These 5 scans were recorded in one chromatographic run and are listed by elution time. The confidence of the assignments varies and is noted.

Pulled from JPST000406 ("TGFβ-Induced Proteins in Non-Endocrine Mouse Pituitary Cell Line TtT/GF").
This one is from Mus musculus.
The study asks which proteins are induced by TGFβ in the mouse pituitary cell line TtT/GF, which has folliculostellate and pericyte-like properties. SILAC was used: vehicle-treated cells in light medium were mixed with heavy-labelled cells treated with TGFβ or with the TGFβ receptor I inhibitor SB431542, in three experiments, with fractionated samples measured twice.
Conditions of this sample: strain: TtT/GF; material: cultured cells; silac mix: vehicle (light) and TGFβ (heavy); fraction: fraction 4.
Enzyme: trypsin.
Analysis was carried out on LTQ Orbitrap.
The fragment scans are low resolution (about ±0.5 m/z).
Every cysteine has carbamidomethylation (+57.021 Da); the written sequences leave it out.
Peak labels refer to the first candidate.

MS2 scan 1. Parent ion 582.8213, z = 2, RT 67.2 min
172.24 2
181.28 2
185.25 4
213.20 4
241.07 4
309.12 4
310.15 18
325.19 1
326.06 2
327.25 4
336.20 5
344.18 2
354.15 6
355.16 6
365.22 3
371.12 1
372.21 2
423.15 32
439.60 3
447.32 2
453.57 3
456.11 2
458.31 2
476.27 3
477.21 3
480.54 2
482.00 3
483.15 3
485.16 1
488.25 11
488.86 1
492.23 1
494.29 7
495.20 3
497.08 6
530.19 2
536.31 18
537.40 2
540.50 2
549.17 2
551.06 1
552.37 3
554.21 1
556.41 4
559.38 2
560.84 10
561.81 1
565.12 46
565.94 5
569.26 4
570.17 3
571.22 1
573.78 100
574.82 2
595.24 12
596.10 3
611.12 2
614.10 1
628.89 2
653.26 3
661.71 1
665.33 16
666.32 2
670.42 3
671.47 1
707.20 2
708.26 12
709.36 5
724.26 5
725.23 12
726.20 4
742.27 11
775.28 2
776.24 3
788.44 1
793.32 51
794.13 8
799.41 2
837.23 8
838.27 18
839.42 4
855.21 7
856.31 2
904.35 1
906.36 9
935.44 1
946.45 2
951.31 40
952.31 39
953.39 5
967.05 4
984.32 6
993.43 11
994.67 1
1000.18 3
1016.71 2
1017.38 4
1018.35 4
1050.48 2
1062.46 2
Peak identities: 241.07 b3-H2O | 310.15 y2 | 344.18 a4 | 354.15 b4-H2O | 355.16 b4-NH3 | 372.21 b4 | 423.15 y3 | 483.15 b5-NH3 | 488.25 y8-H2O(2+) | 536.31 y4 | 537.40 y4 M+1 | 573.78 parent-H2O(2+) | 611.12 b6-H2O | 665.33 y5 | 666.32 y5 M+1 | 724.26 b7-H2O | 725.23 b7-NH3 | 726.20 b7-NH3 M+1 | 742.27 b7 | 775.28 y6-H2O | 793.32 y6 | 794.13 y6 M+1 | 838.27 b8-NH3 | 839.42 b8-NH3 M+1 | 855.21 b8 | 856.31 b8 M+1 | 906.36 y7 | 984.32 b9 | 993.43 y8
Assignment: GNSLQEILER(+6.02)
ID confidence: 0.99
Other contenders: n/a
Calculated mass: 1163.6242 Da
Mass error: +3.3 ppm
Cleavages seen: 8 of 9
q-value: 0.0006
Source protein: Vigilin (Hdlbp, Q8VDJ3)

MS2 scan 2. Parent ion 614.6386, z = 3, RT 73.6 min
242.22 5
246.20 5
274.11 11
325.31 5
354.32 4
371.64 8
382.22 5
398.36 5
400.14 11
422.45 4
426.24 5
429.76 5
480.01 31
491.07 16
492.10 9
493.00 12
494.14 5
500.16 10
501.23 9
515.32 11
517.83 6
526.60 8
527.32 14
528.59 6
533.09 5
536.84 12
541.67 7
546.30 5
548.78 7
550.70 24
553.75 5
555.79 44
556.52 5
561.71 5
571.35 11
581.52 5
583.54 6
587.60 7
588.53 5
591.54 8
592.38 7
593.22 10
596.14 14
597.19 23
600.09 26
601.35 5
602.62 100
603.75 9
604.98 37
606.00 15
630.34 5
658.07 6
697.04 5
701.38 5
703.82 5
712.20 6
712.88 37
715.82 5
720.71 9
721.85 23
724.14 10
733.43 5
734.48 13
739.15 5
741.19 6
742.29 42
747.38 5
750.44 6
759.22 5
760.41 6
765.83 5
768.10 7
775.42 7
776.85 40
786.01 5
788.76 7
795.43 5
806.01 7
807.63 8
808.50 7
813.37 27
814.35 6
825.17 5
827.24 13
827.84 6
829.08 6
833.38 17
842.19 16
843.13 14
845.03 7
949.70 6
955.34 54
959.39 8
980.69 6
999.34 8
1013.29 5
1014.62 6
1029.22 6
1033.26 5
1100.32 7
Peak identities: 371.64 y7(2+) | 400.14 b4 | 426.24 y4 | 500.16 y9(2+) | 515.32 b9(2+) | 527.32 y5 | 550.70 b10(2+) | 555.79 y10-H2O(2+) | 600.09 b6 | 712.88 y13-H2O(2+) | 721.85 y13(2+) | 742.29 y7 | 776.85 y14-H2O(2+) | 813.37 y8 | 814.35 y8 M+1 | 833.38 y15-H2O(2+) | 842.19 y15(2+) | 999.34 y9
Assignment: SALQSINEWASQTTDGK(+6.02)
ID confidence: 0.99
Other contenders: n/a
Calculated mass: 1840.8898 Da
Mass error: +2.2 ppm
Cleavages seen: 8 of 16
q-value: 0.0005
Source protein: Serpin H1 (Serpinh1, P19324)

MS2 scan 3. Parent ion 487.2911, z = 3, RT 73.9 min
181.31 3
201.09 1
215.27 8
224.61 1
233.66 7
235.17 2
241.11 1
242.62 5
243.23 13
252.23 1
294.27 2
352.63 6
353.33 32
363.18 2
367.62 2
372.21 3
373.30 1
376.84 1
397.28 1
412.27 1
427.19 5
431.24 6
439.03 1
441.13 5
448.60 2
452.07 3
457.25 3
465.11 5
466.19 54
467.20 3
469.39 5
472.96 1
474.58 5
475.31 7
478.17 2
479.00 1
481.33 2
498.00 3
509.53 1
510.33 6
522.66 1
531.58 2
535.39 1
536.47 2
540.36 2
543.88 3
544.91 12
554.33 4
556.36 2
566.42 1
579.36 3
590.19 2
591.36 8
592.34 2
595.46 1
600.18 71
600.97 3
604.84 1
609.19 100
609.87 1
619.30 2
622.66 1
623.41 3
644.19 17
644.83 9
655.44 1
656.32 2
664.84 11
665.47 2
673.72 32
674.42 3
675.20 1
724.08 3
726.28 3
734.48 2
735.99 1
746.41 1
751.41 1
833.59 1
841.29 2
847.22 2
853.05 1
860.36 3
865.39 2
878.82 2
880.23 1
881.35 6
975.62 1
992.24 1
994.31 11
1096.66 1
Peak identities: 233.66 y4(2+) | 243.23 b2 or b4(2+) | 353.33 y3 | 372.21 b3 | 441.13 b7(2+) | 466.19 y4 | 544.91 y9(2+) | 554.33 b9(2+) | 579.36 y5 | 591.36 a5 | 600.18 y10-H2O(2+) | 609.19 y10(2+) | 664.84 y11-H2O(2+) | 673.72 y11(2+) | 726.28 y6 | 841.29 y7 | 881.35 b7 | 994.31 b8
Assignment: IEEIK(+6.02)DFLLTAR(+6.02)
ID confidence: 0.99
Other contenders: n/a
Calculated mass: 1458.8485 Da
Mass error: +2.0 ppm
Cleavages seen: 8 of 11
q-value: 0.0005
Source protein: Large ribosomal subunit protein eL38 (Rpl38, Q9JJI8)

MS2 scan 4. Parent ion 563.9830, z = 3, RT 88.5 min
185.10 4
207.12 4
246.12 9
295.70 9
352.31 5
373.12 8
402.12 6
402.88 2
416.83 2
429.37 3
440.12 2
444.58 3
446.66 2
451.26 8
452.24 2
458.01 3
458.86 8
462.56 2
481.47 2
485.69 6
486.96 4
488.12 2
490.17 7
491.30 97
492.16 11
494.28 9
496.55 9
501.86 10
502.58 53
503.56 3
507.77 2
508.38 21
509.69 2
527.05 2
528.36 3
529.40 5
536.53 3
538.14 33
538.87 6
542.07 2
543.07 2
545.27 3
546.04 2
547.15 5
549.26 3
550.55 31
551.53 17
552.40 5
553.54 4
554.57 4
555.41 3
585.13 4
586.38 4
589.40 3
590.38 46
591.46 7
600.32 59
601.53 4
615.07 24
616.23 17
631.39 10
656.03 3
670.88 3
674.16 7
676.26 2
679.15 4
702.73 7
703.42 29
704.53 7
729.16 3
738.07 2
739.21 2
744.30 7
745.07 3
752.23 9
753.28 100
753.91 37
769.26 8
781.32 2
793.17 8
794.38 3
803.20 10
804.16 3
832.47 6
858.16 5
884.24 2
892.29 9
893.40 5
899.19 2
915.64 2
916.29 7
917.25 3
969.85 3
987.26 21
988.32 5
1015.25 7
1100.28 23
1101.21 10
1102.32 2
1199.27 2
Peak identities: 185.10 b2 | 246.12 y4(2+) | 295.70 y5(2+) | 491.30 y4 | 492.16 y4 M+1 | 494.28 b8(2+) | 538.14 y9(2+) | 550.55 b9(2+) | 590.38 y5 | 591.46 y5 M+1 | 600.32 b10(2+) | 615.07 b5 | 631.39 y10(2+) | 703.42 y6 | 704.53 y6 M+1 | 729.16 b6 | 753.28 y12(2+) | 769.26 b13(2+) | 832.47 y7 | 858.16 b7 | 987.26 b8 | 988.32 b8 M+1 | 1100.28 b9 | 1101.21 b9 M+1
Assignment: ALPFWNEEIVPQIK(+6.02)
ID confidence: 0.99
Other contenders: n/a
Calculated mass: 1688.9233 Da
Mass error: +2.3 ppm
Cleavages seen: 9 of 13
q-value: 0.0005
Source protein: Phosphoglycerate mutase 1 (Pgam1, Q9DBJ1)

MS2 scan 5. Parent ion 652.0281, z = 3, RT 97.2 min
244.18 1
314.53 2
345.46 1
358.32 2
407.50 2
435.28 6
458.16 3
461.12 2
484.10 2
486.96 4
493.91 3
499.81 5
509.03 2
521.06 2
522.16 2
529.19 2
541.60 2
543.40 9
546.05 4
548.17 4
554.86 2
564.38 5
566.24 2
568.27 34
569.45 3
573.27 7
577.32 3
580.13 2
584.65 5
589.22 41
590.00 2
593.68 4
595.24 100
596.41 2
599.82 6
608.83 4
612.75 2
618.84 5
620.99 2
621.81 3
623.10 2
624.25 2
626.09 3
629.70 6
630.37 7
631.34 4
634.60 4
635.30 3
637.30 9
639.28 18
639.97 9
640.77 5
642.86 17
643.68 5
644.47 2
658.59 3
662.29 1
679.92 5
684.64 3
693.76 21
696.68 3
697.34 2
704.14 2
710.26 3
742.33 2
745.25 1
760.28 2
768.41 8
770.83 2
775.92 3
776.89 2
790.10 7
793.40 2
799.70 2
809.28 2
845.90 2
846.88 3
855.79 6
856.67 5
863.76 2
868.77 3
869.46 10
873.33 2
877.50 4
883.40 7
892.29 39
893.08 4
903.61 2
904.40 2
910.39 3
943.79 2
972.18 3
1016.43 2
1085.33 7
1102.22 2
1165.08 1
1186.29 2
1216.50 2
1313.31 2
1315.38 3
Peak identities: 543.40 b10(2+) | 568.27 y5 | 569.45 y5 M+1 | 595.24 y16(3+) | 639.28 y6 | 693.76 b13(2+) | 768.41 y7 | 869.46 y8 | 892.29 y16(2+)
Assignment: VAPDEHPILLTEAPLNPK
ID confidence: 0.20
Other contenders: VAPEEHPVLLTEAPLNPK - 0.15
Another sequence also explains some of the peaks.